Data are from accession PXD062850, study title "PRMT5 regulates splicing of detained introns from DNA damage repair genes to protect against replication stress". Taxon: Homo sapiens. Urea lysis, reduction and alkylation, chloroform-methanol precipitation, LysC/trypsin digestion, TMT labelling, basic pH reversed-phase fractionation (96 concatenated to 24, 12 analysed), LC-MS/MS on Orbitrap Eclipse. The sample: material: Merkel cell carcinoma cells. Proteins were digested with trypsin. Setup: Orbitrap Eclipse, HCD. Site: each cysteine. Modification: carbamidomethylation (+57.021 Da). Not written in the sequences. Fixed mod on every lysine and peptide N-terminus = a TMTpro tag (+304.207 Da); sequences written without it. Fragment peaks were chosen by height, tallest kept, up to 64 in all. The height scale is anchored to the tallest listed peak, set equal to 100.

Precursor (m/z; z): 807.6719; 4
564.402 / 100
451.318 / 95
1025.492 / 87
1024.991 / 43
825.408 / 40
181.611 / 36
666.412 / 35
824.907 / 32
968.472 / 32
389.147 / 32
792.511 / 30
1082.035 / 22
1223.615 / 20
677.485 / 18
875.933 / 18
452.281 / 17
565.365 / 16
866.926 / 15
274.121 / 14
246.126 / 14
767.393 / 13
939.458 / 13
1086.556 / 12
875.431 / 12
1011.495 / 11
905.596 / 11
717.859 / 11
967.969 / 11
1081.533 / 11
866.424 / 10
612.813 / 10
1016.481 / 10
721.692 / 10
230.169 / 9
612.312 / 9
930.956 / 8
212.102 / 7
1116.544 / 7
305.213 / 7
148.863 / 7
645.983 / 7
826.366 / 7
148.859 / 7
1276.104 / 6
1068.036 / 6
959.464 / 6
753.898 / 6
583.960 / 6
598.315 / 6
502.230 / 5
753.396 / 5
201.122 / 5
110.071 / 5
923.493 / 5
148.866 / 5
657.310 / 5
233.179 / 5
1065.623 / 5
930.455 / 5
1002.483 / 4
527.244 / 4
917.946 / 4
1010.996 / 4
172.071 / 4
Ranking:
1. FLTPCYHPNVDTQGN[Deamidated]ICLDILK (75%)
2. FLTPCYHPNVDTQGNICLDILK picked at isotope +1 (15%)
From protein: Ubiquitin-conjugating enzyme E2 C (UBE2C, O00762); Location: 98-119; Protein's organism: Homo sapiens
Ion assignments (best match):
564.402 / 100 <y2+>
451.318 / 95 <y1+>
1025.492 / 87 <b15++>
1024.991 / 43 <?>
825.408 / 40 <b11++ isotope>
181.611 / 36 <?>
666.412 / 35 <b3+>
824.907 / 32 <b11++>
968.472 / 32 <?>
389.147 / 32 <int. N[Deamidated]IC>
792.511 / 30 <y4+>
1082.035 / 22 <?>
1223.615 / 20 <b7+>
677.485 / 18 <y3+>
875.933 / 18 <b12++ isotope>
452.281 / 17 <b1+>
565.365 / 16 <b2+>
866.926 / 15 <b12-H2O++ isotope>
274.121 / 14 <int. IC>
246.126 / 14 <int. IC-CO>
767.393 / 13 <b10++>
939.458 / 13 <b13++>
1086.556 / 12 <b6+>
875.431 / 12 <b12++>
1011.495 / 11 <?>
905.596 / 11 <y5+>
717.859 / 11 <b9++>
967.969 / 11 <b14++>
1081.533 / 11 <?>
866.424 / 10 <b12-H2O++>
612.813 / 10 <b7++ isotope>
1016.481 / 10 <b15-H2O++>
721.692 / 10 <?>
230.169 / 9 <?>
612.312 / 9 <b7++>
930.956 / 8 <b13-H2O++ isotope>
212.102 / 7 <int. PN>
1116.544 / 7 <?>
305.213 / 7 <whole tag>
148.863 / 7 <?>
645.983 / 7 <?>
826.366 / 7 <?>
148.859 / 7 <?>
1276.104 / 6 <b19++>
1068.036 / 6 <?>
959.464 / 6 <b14-NH3++>
753.898 / 6 <?>
583.960 / 6 <?>
598.315 / 6 <?>
502.230 / 5 <int. N[Deamidated]ICL>
753.396 / 5 <?>
201.122 / 5 <?>
110.071 / 5 <imm(H)>
923.493 / 5 <b5+>
148.866 / 5 <?>
657.310 / 5 <?>
233.179 / 5 <?>
1065.623 / 5 <y6+>
930.455 / 5 <b13-H2O++>
1002.483 / 4 <?>
527.244 / 4 <int. PNVDT>
917.946 / 4 <?>
1010.996 / 4 <?>
172.071 / 4 <?>